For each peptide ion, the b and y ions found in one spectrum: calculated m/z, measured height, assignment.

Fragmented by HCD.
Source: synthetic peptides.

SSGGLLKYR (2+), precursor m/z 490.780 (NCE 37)
{175.071, 23.4} b2
{175.119, 32.8} y1
{232.093, 2.0} b3
{289.114, 18.2} b4
{290.184, 8.0} y4^2
{338.182, 37.0} y2
{346.726, 7.7} y5^2
{375.237, 16.9} y6^2
{402.198, 4.7} b5
{403.748, 39.3} y7^2
{447.264, 35.8} y8^2
{466.277, 72.6} y3
{515.282, 0.7} b6
{579.361, 100.0} y4
{692.445, 18.4} y5
{749.467, 29.6} y6
{806.488, 88.9} y7
{893.520, 13.4} y8

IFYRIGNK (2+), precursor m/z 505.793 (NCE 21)
{147.113, 18.5} y1
{261.156, 42.7} y2
{261.160, 42.7} b2
{318.177, 5.2} y3
{375.716, 14.4} y6^2
{375.719, 14.4} b6^2
{431.261, 9.0} y4
{449.251, 38.0} y7^2
{580.324, 9.5} b4
{587.362, 8.8} y5
{693.408, 10.4} b5
{750.426, 100.0} y6
{750.430, 100.0} b6
{864.473, 20.4} b7
{897.494, 33.3} y7

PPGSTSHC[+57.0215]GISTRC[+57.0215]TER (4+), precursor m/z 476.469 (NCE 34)
{175.119, 19.2} y1
{252.134, 1.4} b3
{304.162, 1.6} y2
{332.656, 4.1} b7^2
{339.166, 1.7} b4
{405.209, 2.4} y3
{411.698, 2.4} y6^2
{440.214, 2.8} b5
{455.214, 10.6} y7^2
{459.543, 16.6} y11^3
{488.554, 8.2} y12^3
{511.756, 5.5} y8^2
{522.237, 7.7} y13^3
{527.246, 7.1} b6
{540.267, 51.2} y9^2
{551.247, 17.7} y14^3
{565.240, 5.7} y4
{570.255, 37.4} y15^3
{602.605, 77.5} y16^3
{620.282, 100.0} y10^2
{664.305, 6.2} b7
{688.812, 31.2} y11^2
{732.328, 37.2} y12^2
{782.851, 19.7} y13^2
{826.367, 24.9} y14^2
{854.878, 61.4} y15^2

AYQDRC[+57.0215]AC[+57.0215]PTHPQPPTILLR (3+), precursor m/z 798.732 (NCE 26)
{175.119, 9.2} y1
{405.266, 22.9} y7^2
{517.821, 61.4} y9^2
{586.351, 13.4} y10^2
{680.780, 63.1} b11^2
{685.401, 15.6} y12^2
{712.472, 2.5} y6
{729.306, 3.3} b12^2
{793.335, 83.3} b13^2
{809.524, 100.0} y7
{865.362, 3.0} b7
{937.583, 4.1} y8
{997.454, 4.5} b17^2
{1025.393, 13.5} b8
{1034.636, 88.4} y9
{1053.996, 4.6} b18^2
{1110.538, 8.5} b19^2
{1223.493, 23.0} b10
{1360.552, 37.0} b11

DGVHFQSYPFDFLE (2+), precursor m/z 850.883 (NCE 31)
{148.060, 20.2} y1
{261.145, 47.6} y2
{408.213, 4.1} y3
{409.183, 25.4} b4
{467.706, 5.6} b8^2
{516.233, 9.3} b9^2
{556.251, 25.8} b5
{589.767, 2.3} b10^2
{647.280, 9.6} b11^2
{684.310, 37.1} b6
{720.815, 3.7} b12^2
{767.361, 17.3} y6
{771.342, 35.7} b7
{930.424, 2.2} y7
{934.405, 100.0} b8
{1031.458, 3.1} b9
{1178.526, 11.3} b10
{1293.553, 65.7} b11
{1440.622, 26.3} b12

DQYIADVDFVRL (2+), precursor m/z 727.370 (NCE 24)
{132.102, 0.3} y1
{244.093, 97.8} b2
{288.203, 15.2} y2
{387.271, 5.2} y3
{407.156, 93.9} b3
{520.240, 27.4} b4
{524.295, 0.9} y9^2
{534.340, 8.7} y4
{591.277, 10.1} b5
{605.827, 8.1} y10^2
{649.367, 22.0} y5
{661.822, 2.6} b11^2
{669.856, 0.8} y11^2
{706.304, 3.7} b6
{748.435, 14.3} y6
{805.373, 4.1} b7
{863.462, 34.0} y7
{920.400, 1.2} b8
{934.499, 100.0} y8
{1047.583, 40.7} y9
{1067.468, 1.5} b9
{1166.536, 1.6} b10
{1210.647, 32.2} y10

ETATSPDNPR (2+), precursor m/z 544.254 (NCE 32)
{175.119, 2.2} y1
{231.098, 6.4} b2
{272.172, 12.3} y2
{299.651, 13.9} y5^2
{302.135, 2.8} b3
{343.167, 6.9} y6^2
{386.215, 20.8} y3
{403.182, 2.0} b4
{501.242, 7.0} y4
{598.294, 100.0} y5
{685.326, 58.5} y6
{786.374, 43.1} y7
{857.411, 36.4} y8
{958.459, 2.0} y9

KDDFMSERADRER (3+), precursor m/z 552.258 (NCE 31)
{175.119, 45.4} y1
{230.635, 12.5} y3^2
{244.129, 8.4} b2
{359.156, 9.7} b3
{401.718, 8.8} y6^2
{460.263, 7.7} y3
{509.755, 5.3} y8^2
{575.275, 10.4} y9^2
{648.809, 40.4} y10^2
{676.307, 6.3} b11^2
{706.323, 48.9} y11^2
{740.828, 25.3} b12^2
{763.836, 100.0} y12^2

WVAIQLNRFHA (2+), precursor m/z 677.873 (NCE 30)
{227.114, 18.2} y2
{286.155, 50.3} b2
{357.192, 44.1} b3
{443.238, 10.6} y7^2
{499.780, 14.7} y8^2
{530.283, 10.0} y4
{535.299, 24.0} y9^2
{584.833, 11.0} y10^2
{633.349, 11.2} b10^2
{644.326, 19.8} y5
{757.410, 31.9} y6
{885.469, 53.5} y7
{981.563, 12.3} b8
{998.553, 38.0} y8
{1069.590, 100.0} y9
{1128.631, 10.8} b9
{1168.659, 12.8} y10

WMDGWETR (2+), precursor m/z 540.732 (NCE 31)
{175.119, 6.2} y1
{276.167, 20.9} y2
{318.127, 3.5} b2
{405.209, 18.9} y3
{433.154, 1.2} b3
{490.175, 0.8} b4
{591.289, 6.0} y4
{648.310, 44.8} y5
{763.337, 100.0} y6
{894.377, 51.2} y7

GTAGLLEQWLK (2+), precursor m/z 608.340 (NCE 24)
{147.113, 23.4} y1
{159.076, 14.6} b2
{230.114, 3.1} b3
{260.197, 12.8} y2
{287.135, 14.0} b4
{400.219, 19.8} b5
{408.734, 1.9} y6^2
{446.276, 11.7} y3
{465.276, 4.6} y7^2
{493.787, 2.3} y8^2
{513.303, 9.4} b6
{529.306, 19.4} y9^2
{574.335, 15.6} y4
{579.830, 2.1} y10^2
{642.346, 3.0} b7
{703.377, 55.9} y5
{770.404, 3.0} b8
{816.461, 100.0} y6
{929.545, 19.6} y7
{956.484, 5.1} b9
{986.567, 48.1} y8
{1057.604, 24.2} y9
{1069.568, 6.7} b10

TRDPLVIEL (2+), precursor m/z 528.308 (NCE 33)
{132.102, 13.1} y1
{235.622, 0.2} b4^2
{258.156, 1.8} b2
{261.145, 6.1} y2
{292.164, 1.2} b5^2
{341.698, 4.0} b6^2
{373.183, 7.8} b3
{374.229, 2.6} y3
{398.240, 1.1} b7^2
{462.761, 0.2} b8^2
{470.236, 1.9} b4
{583.320, 28.4} b5
{682.388, 100.0} b6
{795.472, 44.3} b7
{924.515, 16.5} b8

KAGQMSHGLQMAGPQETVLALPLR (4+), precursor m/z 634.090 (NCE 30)
{175.119, 14.2} y1
{200.139, 2.3} b2
{288.203, 3.5} y2
{341.734, 4.9} y6^2
{385.256, 34.0} y3
{433.210, 3.6} b13^3
{498.340, 32.7} y4
{508.247, 3.3} b15^3
{519.761, 12.1} b10^2
{551.261, 10.2} b16^3
{569.377, 64.1} y5
{584.943, 7.8} b17^3
{585.281, 16.7} b11^2
{620.800, 29.0} b12^2
{649.311, 55.7} b13^2
{682.461, 100.0} y6
{697.837, 8.2} b14^2
{749.385, 3.9} b22^3
{761.866, 32.2} b15^2
{781.529, 15.7} y7
{826.388, 18.8} b16^2
{876.911, 17.2} b17^2
{882.577, 6.7} y8
{926.446, 7.0} b18^2
{1169.555, 4.4} b11
{1240.593, 5.4} b12